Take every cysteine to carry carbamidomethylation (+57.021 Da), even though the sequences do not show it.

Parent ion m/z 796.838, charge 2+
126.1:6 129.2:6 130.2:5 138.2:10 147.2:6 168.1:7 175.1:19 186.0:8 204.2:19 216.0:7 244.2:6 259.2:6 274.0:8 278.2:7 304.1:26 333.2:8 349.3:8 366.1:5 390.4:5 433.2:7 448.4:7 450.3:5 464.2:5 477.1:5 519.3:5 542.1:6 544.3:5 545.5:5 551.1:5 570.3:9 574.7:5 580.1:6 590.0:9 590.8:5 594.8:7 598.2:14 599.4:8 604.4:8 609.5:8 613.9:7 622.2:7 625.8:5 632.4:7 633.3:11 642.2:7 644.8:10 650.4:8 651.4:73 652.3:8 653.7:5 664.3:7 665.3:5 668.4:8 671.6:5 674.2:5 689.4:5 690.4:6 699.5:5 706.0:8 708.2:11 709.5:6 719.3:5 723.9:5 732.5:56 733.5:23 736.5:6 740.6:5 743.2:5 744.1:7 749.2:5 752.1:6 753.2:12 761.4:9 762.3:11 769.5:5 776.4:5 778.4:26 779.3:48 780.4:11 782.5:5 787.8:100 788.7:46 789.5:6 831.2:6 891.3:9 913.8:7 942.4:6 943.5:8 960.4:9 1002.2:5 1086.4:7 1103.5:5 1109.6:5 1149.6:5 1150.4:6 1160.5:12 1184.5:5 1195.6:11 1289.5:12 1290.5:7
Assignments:
y(1) 175.1
y(2) 304.1
y(3) 433.2
y(4)-H2O 544.3
y(5) 633.3
y(12)^2 732.5
y(6) 762.3
parent-H2O^2 787.8
y(7) 891.3
b(8)-H2O 942.4
b(8) 960.4
b(10) 1160.5
b(11) 1289.5
b(11) M+1 1290.5
Potential peptides:
1. ESAREEEEAEQ[+0.9840]ER - secure, 99%
Mods: deamidation on Q11; Chemical formula: C61H97N19O31; Calculated monoisotopic mass: 1591.6598 Da; Matched intensity: 27%; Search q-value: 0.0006; Protein: Neurosecretory protein VGF (VGF, O15240)

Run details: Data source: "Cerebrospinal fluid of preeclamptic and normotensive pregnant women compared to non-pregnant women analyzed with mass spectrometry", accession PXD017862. Organism of origin: Homo sapiens. The sample: material: cerebrospinal fluid; clinical group: non-pregnant. The proteins were cleaved with trypsin. How were the spectra acquired? On Orbitrap Fusion Lumos, using HCD. Fragment tolerance: 0.5 m/z.